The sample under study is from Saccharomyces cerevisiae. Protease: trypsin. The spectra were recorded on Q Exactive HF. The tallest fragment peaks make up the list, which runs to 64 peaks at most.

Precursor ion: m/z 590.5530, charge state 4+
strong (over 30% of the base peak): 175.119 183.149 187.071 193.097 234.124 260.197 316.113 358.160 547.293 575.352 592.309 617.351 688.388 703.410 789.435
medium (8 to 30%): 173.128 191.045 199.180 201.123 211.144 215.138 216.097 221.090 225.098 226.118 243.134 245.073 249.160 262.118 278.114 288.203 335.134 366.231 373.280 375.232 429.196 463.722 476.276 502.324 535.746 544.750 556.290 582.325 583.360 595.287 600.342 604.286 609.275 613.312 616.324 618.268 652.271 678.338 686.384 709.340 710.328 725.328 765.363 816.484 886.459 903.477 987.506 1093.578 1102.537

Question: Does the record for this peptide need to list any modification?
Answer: No, none.

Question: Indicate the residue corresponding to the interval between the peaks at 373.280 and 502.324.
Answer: gap=129.044; residue=glutamate (E); residue mass=129.043

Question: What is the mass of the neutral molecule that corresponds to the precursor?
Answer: M = (m/z − 1.00728) × 4 = 2358.183 Da.

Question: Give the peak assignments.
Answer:
260.197  y2
316.113  int(ADE)
335.134  int(GYN)
358.160  int(DEL)
373.280  y3
429.196  int(ADEL)
502.324  y4
547.293  b9(2+)
617.351  y5
678.338  b11(2+)
688.388  y6
789.435  y7
886.459  y8-NH3
903.477  y8
987.506  y9-NH3
1093.578  b9

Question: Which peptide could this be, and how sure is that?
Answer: KKIQNFGYNFDTNTADELIK, secure